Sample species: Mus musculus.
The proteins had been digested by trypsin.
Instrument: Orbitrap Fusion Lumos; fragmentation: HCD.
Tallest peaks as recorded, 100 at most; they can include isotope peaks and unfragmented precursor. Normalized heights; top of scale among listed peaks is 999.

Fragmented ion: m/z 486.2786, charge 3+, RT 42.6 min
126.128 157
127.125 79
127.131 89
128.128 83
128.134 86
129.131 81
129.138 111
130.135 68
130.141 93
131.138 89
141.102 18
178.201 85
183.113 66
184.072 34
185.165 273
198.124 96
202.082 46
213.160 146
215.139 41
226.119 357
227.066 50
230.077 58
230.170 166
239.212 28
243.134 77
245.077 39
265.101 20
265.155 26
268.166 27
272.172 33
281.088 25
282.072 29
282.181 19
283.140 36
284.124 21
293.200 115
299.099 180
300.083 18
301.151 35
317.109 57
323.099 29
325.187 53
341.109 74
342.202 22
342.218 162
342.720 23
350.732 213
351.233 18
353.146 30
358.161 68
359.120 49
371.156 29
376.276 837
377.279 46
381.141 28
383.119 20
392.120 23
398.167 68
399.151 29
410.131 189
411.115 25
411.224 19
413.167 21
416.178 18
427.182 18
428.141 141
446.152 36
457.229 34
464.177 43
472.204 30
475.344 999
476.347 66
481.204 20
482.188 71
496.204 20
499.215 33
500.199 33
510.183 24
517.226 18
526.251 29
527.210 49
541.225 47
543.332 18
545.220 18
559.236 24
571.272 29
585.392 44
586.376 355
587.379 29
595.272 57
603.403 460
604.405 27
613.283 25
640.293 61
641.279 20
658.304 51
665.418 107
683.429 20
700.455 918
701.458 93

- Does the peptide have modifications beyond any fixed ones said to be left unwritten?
  Yes. What should be reported: a TMT 6/10/11-plex tag on K11.

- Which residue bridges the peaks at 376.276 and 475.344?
  The distance between the peaks is 99.068, which fits the residue mass of valine (V), 99.068.

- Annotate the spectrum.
  y1 +K[+229.1629] at 376.276, y2 +V at 475.344, y3 +Q at 603.403, y4 +P at 700.455, y4^2+ at 350.732, b2 +VL at 213.160, b3 +E at 342.202, b4 +D at 457.229, b5 +N at 571.272, b6 +S at 658.304, y3-H2O at 585.392, y3-NH3 at 586.376, y4-NH3 at 683.429, y4-NH3^2+ at 342.218, b6-H2O at 640.293, b6-NH3 at 641.279, a2 at 185.165, NS-H2O internal at 184.072, PQ-CO internal at 198.124, NS internal at 202.082, LE-CO internal at 215.139, PQ internal at 226.119, ED-H2O internal at 227.066, DN internal at 230.077, LE internal at 243.134, ED internal at 245.077, NSV-H2O internal at 283.140, DNS-H2O internal at 299.099, NSV internal at 301.151, DNS internal at 317.109, VPQ internal at 325.187, EDN-H2O internal at 341.109, LED internal at 358.161, EDN internal at 359.120, DNSV internal at 416.178, EDNS internal at 446.152, LEDN internal at 472.204, whole tag at 230.170, tag reporter at 126.128, tag reporter at 127.125, tag reporter at 127.131, tag reporter at 128.128, tag reporter at 128.134, tag reporter at 129.131, tag reporter at 129.138, tag reporter at 130.135, tag reporter at 130.141, tag reporter at 131.138, y4-NH3^2+ 13C at 342.720, y4^2+ 13C at 351.233, y1 13C at 377.279, y2 13C at 476.347, y3-NH3 13C at 587.379, y3 13C at 604.405, y4 13C at 701.458

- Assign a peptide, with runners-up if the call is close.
    VLEDNSVPQVK[+229.1629]: 99%

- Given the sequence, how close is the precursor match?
  That is an error of +0.3 ppm, since the calculated m/z is 486.2785.